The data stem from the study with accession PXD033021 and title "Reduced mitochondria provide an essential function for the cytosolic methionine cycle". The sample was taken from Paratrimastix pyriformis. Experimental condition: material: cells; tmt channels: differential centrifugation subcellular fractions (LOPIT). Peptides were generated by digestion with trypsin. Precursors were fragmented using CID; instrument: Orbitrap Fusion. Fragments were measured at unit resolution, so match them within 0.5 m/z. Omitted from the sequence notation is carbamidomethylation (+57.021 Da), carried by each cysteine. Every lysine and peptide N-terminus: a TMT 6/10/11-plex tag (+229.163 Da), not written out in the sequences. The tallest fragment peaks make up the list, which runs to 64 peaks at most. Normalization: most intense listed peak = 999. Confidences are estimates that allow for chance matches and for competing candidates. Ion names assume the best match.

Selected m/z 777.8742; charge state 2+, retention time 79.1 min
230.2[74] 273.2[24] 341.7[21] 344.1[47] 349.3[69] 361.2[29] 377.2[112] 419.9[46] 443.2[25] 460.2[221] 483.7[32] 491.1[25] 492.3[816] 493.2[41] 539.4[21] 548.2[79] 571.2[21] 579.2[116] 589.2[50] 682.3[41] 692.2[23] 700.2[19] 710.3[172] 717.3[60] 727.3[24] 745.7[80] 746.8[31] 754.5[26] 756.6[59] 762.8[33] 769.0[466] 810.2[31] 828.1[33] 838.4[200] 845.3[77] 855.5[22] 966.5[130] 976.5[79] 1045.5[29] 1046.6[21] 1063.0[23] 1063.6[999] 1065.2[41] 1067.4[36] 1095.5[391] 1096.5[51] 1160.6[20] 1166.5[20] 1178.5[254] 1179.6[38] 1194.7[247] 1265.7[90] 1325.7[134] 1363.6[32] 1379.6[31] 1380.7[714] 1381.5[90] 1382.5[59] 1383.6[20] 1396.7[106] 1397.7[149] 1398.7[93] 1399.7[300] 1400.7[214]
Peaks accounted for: y(3) at 361.2, y(4) at 460.2, y(5) at 589.2, y(6) at 717.3, y(7) at 845.3, y(8) at 976.5, y(9) at 1063.6, y(10) at 1178.5, b(1) at 377.2, b(2) at 492.3, b(3) at 579.2, b(4) at 710.3, b(5) at 838.4, b(6) at 966.5, b(7) at 1095.5, b(8) at 1194.7, b(9) at 1265.7, b(10) at 1380.7, y(2)-NH3 at 273.2, y(3)-NH3 at 344.1, y(4)-NH3 at 443.2, y(5)-H2O at 571.2, y(9)-H2O at 1045.5, y(10)-H2O at 1160.6, b(4)-H2O at 692.2, b(10)-NH3 at 1363.6, a(1) at 349.3, a(4) at 682.3, a(7) at 1067.4, precursor-H2O++ at 769.0, b(2) 13C at 493.2, b(7) 13C at 1096.5, y(10) 13C at 1179.6, b(10) 13C at 1381.5
Potential peptides:
  FDSMQQEVADR, probability 0.99
Mods: only the fixed ones | Explained intensity: 76% | Bond coverage: 10 of 10 | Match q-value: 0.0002 | Source protein: BAR domain (PAPYR_4423, A0ABQ8UKC2) | Residues: 185-195 | Measured neutral mass: 1553.734 Da | Order not shown by the fragments: none